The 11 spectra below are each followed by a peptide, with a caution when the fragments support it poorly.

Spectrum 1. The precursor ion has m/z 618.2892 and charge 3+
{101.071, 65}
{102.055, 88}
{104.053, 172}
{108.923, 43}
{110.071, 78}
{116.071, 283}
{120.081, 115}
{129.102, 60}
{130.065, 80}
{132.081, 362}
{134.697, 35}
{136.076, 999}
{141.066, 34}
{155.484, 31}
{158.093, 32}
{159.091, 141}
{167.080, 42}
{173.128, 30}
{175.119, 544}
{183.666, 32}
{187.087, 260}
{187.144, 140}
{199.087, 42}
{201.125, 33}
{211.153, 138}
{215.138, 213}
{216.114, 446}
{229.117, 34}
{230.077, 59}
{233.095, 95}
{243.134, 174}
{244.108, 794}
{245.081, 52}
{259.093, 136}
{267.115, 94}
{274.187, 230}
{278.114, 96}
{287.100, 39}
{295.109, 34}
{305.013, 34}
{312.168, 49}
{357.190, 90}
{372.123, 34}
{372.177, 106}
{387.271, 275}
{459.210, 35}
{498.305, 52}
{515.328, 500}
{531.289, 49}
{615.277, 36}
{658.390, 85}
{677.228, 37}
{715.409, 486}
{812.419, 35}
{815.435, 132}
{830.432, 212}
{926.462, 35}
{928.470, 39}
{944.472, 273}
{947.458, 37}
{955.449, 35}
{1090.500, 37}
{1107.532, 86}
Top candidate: GWLEEMYNDGE[Methyl]QLVR - 90%
Identified fragments: {"y1 +R": 175.119, "y2 +V": 274.187, "y3 +L": 387.271, "y4 +Q": 515.328, "y5 +E[Methyl]": 658.390, "y6 +G": 715.409, "y7 +D": 830.432, "y8 +N": 944.472, "y9 +Y": 1107.532, "b2 +GW": 244.108, "b3 +L": 357.190, "b5 +EE": 615.277, "y1-NH3": 158.093, "y4-NH3": 498.305, "y7-H2O": 812.419, "y8-H2O": 926.462, "y9-NH3": 1090.500, "a2": 216.114, "int. LE-CO": 215.138, "int. ND": 230.077, "int. LE": 243.134, "int. EE": 259.093, "int. MY-CO": 267.115, "int. YN": 278.114, "int. NDG": 287.100, "int. MY": 295.109, "int. LEE": 372.177, "Q immonium": 101.071, "E immonium": 102.055, "M immonium": 104.053, "Y immonium": 136.076, "W immonium": 159.091}

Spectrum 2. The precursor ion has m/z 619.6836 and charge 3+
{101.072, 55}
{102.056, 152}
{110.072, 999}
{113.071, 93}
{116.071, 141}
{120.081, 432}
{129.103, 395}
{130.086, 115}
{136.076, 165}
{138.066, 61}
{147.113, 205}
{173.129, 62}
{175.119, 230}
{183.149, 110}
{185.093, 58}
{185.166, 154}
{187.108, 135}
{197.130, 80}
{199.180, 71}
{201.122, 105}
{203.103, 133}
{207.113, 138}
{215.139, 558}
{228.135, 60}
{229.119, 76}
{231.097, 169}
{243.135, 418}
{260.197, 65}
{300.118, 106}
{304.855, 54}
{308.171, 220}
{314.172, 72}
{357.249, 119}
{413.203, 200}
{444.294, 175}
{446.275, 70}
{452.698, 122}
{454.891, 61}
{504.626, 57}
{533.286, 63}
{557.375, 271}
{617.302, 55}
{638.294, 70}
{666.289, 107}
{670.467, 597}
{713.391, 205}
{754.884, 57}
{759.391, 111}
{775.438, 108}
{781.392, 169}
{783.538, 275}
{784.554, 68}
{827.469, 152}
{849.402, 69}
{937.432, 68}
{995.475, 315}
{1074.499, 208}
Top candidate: LGHNN[Deamidated]IGTEHILLGLVR - 50%; alternatively LGHN[Deamidated]NIGTEHILLGLVR - 35%
Too few site-determining ions to place the modification firmly.
Identified fragments for the first candidate: {"y1 +R": 175.119, "y4 +GLV": 444.294, "y5 +L": 557.375, "y6 +L": 670.467, "y7 +I": 783.538, "y14^2": 775.438, "b3 +LGH": 308.171, "b9": 937.432, "b10 +H": 1074.499, "E immonium": 102.056, "H immonium": 110.072}

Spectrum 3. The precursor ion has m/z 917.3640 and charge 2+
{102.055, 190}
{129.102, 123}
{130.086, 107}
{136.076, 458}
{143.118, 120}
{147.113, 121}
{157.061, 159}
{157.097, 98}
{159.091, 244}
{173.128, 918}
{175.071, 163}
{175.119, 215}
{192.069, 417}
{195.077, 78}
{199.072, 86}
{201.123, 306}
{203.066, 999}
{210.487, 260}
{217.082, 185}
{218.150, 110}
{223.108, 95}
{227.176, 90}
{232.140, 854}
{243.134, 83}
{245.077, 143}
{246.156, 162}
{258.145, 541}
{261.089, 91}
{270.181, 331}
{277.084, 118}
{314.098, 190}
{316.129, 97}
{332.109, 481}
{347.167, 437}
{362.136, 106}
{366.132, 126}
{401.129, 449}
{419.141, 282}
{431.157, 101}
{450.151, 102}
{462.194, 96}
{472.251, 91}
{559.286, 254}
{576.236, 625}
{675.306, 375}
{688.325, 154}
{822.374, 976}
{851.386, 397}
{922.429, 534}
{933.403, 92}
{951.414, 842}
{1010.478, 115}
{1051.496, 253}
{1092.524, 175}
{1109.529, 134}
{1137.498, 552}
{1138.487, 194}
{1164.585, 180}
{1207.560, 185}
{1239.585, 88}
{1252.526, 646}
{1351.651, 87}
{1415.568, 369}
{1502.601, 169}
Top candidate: SDESYDWEFVNDN[Deamidated]GR - 99%
Identified fragments: {"y1 +R": 175.119, "y2 +G": 232.140, "y3 +N[Deamidated]": 347.167, "y4 +D": 462.194, "y5 +N": 576.236, "y6 +V": 675.306, "y7 +F": 822.374, "y8 +E": 951.414, "y9 +W": 1137.498, "y10 +D": 1252.526, "b2 +SD": 203.066, "b3 +E": 332.109, "b4 +S": 419.141, "y8-H2O": 933.403, "b3-H2O": 314.098, "b4-H2O": 401.129, "a2": 175.071, "int. ES-H2O": 199.072, "int. ES": 217.082, "int. DE": 245.077, "int. WE": 316.129, "int. SYD": 366.132, "int. DWE": 431.157, "E immonium": 102.055, "Y immonium": 136.076, "W immonium": 159.091}

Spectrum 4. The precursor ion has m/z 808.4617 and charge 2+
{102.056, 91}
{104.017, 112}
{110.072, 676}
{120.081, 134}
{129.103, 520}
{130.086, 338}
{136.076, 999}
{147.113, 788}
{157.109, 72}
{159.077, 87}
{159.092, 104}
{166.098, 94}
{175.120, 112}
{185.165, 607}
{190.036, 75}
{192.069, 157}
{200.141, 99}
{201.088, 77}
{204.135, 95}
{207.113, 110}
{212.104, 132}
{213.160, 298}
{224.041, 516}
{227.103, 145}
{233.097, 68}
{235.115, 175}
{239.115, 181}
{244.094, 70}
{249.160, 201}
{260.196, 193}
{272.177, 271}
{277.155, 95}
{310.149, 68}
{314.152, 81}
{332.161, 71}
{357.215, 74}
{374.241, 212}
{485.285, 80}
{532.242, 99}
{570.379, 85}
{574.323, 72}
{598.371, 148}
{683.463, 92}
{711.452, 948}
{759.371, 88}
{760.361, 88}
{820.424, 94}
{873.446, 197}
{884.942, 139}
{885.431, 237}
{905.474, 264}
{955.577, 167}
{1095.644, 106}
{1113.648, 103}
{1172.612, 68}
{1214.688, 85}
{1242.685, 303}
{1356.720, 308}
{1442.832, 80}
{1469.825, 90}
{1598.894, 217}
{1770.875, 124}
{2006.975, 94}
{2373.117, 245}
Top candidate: RNITILPFSAENIK - 99%
Identified fragments: {"y1 +K": 147.113, "y2 +I": 260.196, "y3 +N": 374.241, "y5 +AE": 574.323, "y8 +PFS": 905.474, "b4": 485.285, "b5 +I": 598.371, "b6 +L": 711.452, "b8 +PF": 955.577, "b10 +SA": 1113.648, "b11 +E": 1242.685, "b12 +N": 1356.720, "b13 +I": 1469.825, "y1-H2O": 129.103, "y1-NH3": 130.086, "y3-NH3": 357.215, "y11-H2O": 1214.688, "b10-H2O": 1095.644, "a5": 570.379, "a6": 683.463, "int. PFS-H2O": 314.152, "int. PFS": 332.161, "int. PFSAE": 532.242, "E immonium": 102.056, "F immonium": 120.081}

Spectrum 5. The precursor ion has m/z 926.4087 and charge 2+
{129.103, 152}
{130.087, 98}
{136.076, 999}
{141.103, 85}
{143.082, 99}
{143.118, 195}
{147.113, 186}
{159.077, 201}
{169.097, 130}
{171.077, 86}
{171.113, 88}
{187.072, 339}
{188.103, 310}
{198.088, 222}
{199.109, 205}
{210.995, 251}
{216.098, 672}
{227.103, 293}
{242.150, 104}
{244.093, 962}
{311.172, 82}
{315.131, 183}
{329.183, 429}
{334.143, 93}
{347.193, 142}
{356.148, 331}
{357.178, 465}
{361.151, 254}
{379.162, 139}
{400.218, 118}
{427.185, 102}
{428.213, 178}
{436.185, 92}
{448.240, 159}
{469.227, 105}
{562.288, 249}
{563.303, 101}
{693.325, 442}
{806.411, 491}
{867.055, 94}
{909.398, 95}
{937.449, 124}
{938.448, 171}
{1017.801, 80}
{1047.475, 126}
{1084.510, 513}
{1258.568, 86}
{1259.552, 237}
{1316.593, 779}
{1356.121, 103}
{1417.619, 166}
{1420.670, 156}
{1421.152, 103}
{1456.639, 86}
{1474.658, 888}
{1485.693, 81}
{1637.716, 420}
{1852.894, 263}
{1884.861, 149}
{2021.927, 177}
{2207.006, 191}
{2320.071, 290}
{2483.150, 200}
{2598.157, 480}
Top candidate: NTYGTGC[+71.0371]FMLMNTGE[+14.0157]K - 40%
Identified fragments: {"y1 +K": 147.113, "y3 +GE[+14.0157]": 347.193, "y4 +T": 448.240, "y5 +N": 562.288, "y6 +M": 693.325, "y7 +L": 806.411, "y8 +M": 937.449, "y8^2": 469.227, "y9 +F": 1084.510, "y10 +C[+71.0371]": 1258.568, "b2 +NT": 216.098, "b3 +Y": 379.162, "b4 +G": 436.185, "y1-H2O": 129.103, "y1-NH3": 130.087, "y3-H2O": 329.183, "y13-NH3": 1456.639, "b2-H2O": 198.088, "b3-H2O": 361.151, "a2": 188.103, "Y immonium": 136.076}

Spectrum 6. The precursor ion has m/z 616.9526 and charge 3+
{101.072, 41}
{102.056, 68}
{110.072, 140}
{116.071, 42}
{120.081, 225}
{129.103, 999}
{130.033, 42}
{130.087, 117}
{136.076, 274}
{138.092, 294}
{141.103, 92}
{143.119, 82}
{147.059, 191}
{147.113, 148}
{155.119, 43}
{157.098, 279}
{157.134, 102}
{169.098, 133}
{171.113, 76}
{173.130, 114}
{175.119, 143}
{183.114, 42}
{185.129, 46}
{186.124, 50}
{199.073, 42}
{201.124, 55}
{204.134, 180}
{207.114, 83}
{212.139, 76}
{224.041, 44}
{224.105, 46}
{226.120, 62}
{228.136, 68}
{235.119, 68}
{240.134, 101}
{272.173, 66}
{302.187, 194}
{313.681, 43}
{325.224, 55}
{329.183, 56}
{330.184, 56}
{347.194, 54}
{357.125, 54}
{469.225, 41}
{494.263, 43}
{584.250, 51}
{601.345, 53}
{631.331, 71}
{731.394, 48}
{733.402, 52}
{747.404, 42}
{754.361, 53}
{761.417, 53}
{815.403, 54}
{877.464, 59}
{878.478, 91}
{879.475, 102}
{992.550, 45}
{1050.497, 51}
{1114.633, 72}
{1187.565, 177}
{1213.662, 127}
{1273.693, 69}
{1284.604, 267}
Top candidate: GVAYC[+71.0371]PHC[+71.0371]DGPLFE[+14.0157]GK - 40%
Identified fragments: {"y1 +K": 147.113, "y2 +G": 204.134, "y3 +E[+14.0157]": 347.194, "y4 +F": 494.263, "y7 +GPL": 761.417, "y9 +C[+71.0371]D": 1050.497, "y10 +H": 1187.565, "y11 +P": 1284.604, "b2 +GV": 157.098, "b3 +A": 228.136, "y1-NH3": 130.087, "y2-H2O": 186.124, "y3-H2O": 329.183, "a2": 129.103, "int. VA-CO": 143.119, "int. VA": 171.113, "int. PH": 235.119, "H immonium": 110.072, "F immonium": 120.081, "Y immonium": 136.076}

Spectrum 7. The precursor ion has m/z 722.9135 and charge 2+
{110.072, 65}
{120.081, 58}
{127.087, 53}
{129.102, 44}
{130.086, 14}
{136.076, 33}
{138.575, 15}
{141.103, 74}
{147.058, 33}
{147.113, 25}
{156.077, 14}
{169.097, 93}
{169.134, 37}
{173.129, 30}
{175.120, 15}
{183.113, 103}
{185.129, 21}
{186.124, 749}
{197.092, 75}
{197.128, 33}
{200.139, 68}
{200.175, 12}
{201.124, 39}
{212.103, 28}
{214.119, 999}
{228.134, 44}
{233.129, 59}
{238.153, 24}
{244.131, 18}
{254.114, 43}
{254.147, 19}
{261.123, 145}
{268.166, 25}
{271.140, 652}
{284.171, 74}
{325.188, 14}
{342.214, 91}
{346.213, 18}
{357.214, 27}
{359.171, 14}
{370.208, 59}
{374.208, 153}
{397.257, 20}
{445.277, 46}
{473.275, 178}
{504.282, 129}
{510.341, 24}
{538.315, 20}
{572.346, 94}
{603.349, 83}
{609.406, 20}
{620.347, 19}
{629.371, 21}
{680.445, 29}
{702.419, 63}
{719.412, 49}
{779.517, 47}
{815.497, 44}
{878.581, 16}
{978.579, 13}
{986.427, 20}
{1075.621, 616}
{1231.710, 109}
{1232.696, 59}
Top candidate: NVGVPYIVVFLN[Ammonia-loss]K - 75%
Identified fragments: {"y1 +K": 147.113, "y2 +N[Ammonia-loss]": 244.131, "y3 +L": 357.214, "y4 +F": 504.282, "y5 +V": 603.349, "y6 +V": 702.419, "y7 +I": 815.497, "y9 +PY": 1075.621, "y9^2": 538.315, "y11 +GV": 1231.710, "b2 +NV": 214.119, "b3 +G": 271.140, "b4 +V": 370.208, "y1-H2O": 129.102, "y1-NH3": 130.086, "b2-NH3": 197.092, "b3-NH3": 254.114, "a2": 186.124, "a4": 342.214, "int. VP-CO": 169.134, "int. VP": 197.128, "int. PY-CO": 233.129, "int. PY": 261.123, "int. VVF": 346.213, "int. PYI": 374.208, "int. VPYI": 473.275, "int. PYIVV": 572.346, "int. PYIVVF": 719.412, "F immonium": 120.081, "Y immonium": 136.076}

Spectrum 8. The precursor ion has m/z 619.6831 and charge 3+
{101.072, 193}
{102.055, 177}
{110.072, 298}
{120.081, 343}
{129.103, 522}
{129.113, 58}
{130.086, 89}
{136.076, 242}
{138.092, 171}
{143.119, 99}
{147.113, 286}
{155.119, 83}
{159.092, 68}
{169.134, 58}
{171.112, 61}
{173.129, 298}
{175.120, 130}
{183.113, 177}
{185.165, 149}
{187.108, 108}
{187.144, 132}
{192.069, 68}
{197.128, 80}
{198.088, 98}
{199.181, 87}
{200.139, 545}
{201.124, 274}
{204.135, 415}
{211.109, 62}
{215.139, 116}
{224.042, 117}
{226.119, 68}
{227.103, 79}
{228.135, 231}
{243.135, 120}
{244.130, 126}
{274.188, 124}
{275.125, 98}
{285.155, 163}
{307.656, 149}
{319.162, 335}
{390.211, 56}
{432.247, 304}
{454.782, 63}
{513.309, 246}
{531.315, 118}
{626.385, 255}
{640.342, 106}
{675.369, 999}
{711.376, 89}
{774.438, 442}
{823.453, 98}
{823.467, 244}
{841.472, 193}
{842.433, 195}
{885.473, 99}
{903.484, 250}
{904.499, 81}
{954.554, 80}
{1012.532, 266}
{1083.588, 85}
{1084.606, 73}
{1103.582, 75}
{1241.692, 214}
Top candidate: KQE[Methyl]LLQSLEVGSVLDGK - 75%; alternatively K[Methyl]QELLQSLEVGSVLDGK - 10%
Too few site-determining ions to place the modification firmly.
Identified fragments for the first candidate: {"y1 +K": 147.113, "y2 +G": 204.135, "y3 +D": 319.162, "y4 +L": 432.247, "y5 +V": 531.315, "y7 +GS": 675.369, "y8 +V": 774.438, "y9 +E": 903.484, "y11 +SL": 1103.582, "b4": 513.309, "b5 +L": 626.385, "b7 +QS": 841.472, "b8 +L": 954.554, "b9 +E": 1083.588, "y1-H2O": 129.103, "y1-NH3": 130.086, "y2-NH3": 187.108, "y9-H2O": 885.473, "b7-H2O": 823.467, "int. VGS-H2O": 226.119, "int. VGS": 244.130, "Q immonium": 101.072, "E immonium": 102.055}

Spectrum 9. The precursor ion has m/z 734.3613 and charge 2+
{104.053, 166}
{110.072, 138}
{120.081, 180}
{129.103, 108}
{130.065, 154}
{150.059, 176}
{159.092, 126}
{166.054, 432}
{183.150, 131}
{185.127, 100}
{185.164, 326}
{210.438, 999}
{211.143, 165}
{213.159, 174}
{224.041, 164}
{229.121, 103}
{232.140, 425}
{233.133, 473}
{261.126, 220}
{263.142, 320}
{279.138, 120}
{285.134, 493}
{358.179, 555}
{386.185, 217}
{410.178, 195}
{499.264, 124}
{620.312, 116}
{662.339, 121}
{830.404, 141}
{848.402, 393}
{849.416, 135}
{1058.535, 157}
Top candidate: FHTIYWPIMLM[Oxidation] - 85%; alternatively FHTIYWPIM[Oxidation]LM - 10%
Too few site-determining ions to place the modification firmly.
Identified fragments for the first candidate: {"y1 +M[Oxidation]": 166.054, "y2 +L": 279.138, "y3 +M": 410.178, "y5 +PI": 620.312, "b2 +FH": 285.134, "b3 +T": 386.185, "b4 +I": 499.264, "b5 +Y": 662.339, "b6 +W": 848.402, "b8 +PI": 1058.535, "y2-H2O": 261.126, "b6-H2O": 830.404, "M immonium": 104.053, "H immonium": 110.072, "F immonium": 120.081, "W immonium": 159.092}

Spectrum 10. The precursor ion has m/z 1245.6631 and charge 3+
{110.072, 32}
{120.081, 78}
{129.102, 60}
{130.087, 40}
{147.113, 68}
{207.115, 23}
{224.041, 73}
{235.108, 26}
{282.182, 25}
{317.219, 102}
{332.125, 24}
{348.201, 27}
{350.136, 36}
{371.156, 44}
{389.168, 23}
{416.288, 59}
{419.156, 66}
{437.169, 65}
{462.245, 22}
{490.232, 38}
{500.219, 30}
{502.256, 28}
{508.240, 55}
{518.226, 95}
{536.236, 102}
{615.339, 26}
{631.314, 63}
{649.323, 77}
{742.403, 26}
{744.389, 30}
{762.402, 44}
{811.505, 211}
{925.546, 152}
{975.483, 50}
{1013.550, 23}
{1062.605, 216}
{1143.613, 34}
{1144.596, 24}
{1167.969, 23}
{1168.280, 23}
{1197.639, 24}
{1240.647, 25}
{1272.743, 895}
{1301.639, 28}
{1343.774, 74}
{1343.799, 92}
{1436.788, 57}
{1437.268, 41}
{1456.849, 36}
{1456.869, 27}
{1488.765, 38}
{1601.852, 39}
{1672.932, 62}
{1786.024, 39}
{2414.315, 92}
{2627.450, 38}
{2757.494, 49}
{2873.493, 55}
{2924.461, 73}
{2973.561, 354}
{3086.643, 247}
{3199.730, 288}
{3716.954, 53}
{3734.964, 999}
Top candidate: FSDSVLLTDETIKE[Methyl]IEDISELAPLHNPANIVGIK - 35%; alternatively FSDSVLLTDETIKEIE[Methyl]DISELAPLHNPANIVGIK - 35%; alternatively FSDSVLLTDETIKEIED[Methyl]ISELAPLHNPANIVGIK - 15%
Too few site-determining ions to place the modification firmly.
Identified fragments for the first candidate: {"y1 +K": 147.113, "y3 +GI": 317.219, "y4 +V": 416.288, "y8": 811.505, "y9 +N": 925.546, "y10 +H": 1062.605, "y12 +PL": 1272.743, "y13 +A": 1343.774, "y14 +L": 1456.869, "y16 +SE": 1672.932, "y17 +I": 1786.024, "y21^2": 1143.613, "y22 +K": 2414.315, "y25 +ETI": 2757.494, "y26^2 +D": 1436.788, "y27 +T": 2973.561, "y28 +L": 3086.643, "y29 +L": 3199.730, "b2 +FS": 235.108, "b3 +D": 350.136, "b4 +S": 437.169, "b5 +V": 536.236, "b6 +L": 649.323, "b7 +L": 762.402, "b17^2": 975.483, "b26": 2924.461, "y1-H2O": 129.102, "y1-NH3": 130.087, "b3-H2O": 332.125, "b4-H2O": 419.156, "b5-H2O": 518.226, "b6-H2O": 631.314, "b7-H2O": 744.389, "a2": 207.115, "a5": 508.240, "parent": 3734.964, "int. LAP": 282.182, "int. PLH": 348.201, "int. SDSV": 389.168, "int. PLHN": 462.245, "H immonium": 110.072, "F immonium": 120.081}

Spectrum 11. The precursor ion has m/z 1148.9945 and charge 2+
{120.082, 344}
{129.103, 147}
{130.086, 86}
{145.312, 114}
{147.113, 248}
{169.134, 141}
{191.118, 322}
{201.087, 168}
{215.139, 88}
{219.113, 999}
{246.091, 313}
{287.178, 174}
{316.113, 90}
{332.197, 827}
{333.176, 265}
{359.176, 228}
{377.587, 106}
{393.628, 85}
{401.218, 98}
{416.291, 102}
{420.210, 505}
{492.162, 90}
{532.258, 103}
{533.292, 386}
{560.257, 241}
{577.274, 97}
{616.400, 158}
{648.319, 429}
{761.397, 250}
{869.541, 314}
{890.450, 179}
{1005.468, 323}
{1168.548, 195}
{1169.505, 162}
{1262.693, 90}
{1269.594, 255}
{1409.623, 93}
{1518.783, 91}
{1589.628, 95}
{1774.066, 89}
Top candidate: FALMNMDGM[Oxidation]TYDELDLSGEK via the M+1 peak - 50%; alternatively FALMNM[Oxidation]DGMTYDELDLSGEK via the M+1 peak - 50%
Too few site-determining ions to place the modification firmly.
Identified fragments for the first candidate: {"y1 +K": 147.113, "y3 +GE": 333.176, "y4 +S": 420.210, "y5 +L": 533.292, "y6 +D": 648.319, "y7 +L": 761.397, "y8 +E": 890.450, "y9 +D": 1005.468, "y10 +Y": 1168.548, "y11 +T": 1269.594, "b2 +FA": 219.113, "b3 +L": 332.197, "b5 +MN": 577.274, "y1-H2O": 129.103, "y1-NH3": 130.086, "b5-NH3": 560.257, "a2": 191.118, "int. MN": 246.091, "int. LMN": 359.176, "F immonium": 120.082}

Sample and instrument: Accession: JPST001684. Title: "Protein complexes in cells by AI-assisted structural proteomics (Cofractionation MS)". The origin of the sample is Bacillus subtilis subsp. subtilis str. 168. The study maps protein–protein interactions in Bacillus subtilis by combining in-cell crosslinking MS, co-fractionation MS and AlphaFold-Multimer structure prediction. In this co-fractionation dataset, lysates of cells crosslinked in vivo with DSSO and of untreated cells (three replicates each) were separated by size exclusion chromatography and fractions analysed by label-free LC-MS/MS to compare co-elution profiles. enzyme=trypsin. Acquisition instrument: Q Exactive.